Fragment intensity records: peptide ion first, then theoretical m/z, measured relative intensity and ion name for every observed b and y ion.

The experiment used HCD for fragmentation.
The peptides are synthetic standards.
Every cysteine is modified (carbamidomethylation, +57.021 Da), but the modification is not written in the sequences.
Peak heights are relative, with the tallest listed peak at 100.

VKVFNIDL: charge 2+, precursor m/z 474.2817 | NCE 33
132.1019	100	y1
228.1707	44	b2
247.1288	91	y2
294.6788	6	b5++
327.2391	31	b3
360.2129	6	y3
474.2558	19	y4
588.3504	41	b5
701.4344	27	b6
816.4614	37	b7
848.4876	15	y7

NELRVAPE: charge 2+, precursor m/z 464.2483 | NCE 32
148.0604	2	y1
244.0928	10	b2
245.1132	100	y2
257.1426	2	b4++
306.6768	3	b5++
316.1503	3	y3
513.2780	16	b4
571.3198	9	y5
612.3464	15	b5
683.3835	53	b6
684.4039	60	y6
813.4465	8	y7

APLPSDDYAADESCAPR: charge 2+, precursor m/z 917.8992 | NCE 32
169.0972	100	b2
175.1190	6	y1
272.1717	20	y2
282.1812	23	b3
343.2088	7	y3
379.2340	4	b4
503.2395	5	y4
590.2715	29	y5
719.3141	49	y6
777.3123	93	y14++
833.8543	7	y15++
834.3411	42	y7
905.3782	50	y8
976.4153	78	y9
1139.4786	45	y10
1254.5055	30	y11
1369.5325	18	y12
1456.5645	26	y13
1553.6173	74	y14
1666.7013	11	y15

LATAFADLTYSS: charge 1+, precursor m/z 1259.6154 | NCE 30
185.1284	16	b2
193.0819	4	y2
286.1761	45	b3
356.1452	6	y3
357.2133	43	b4
504.2816	62	b5
575.3188	37	b6
690.3457	100	b7
803.4298	27	b8
904.4775	17	b9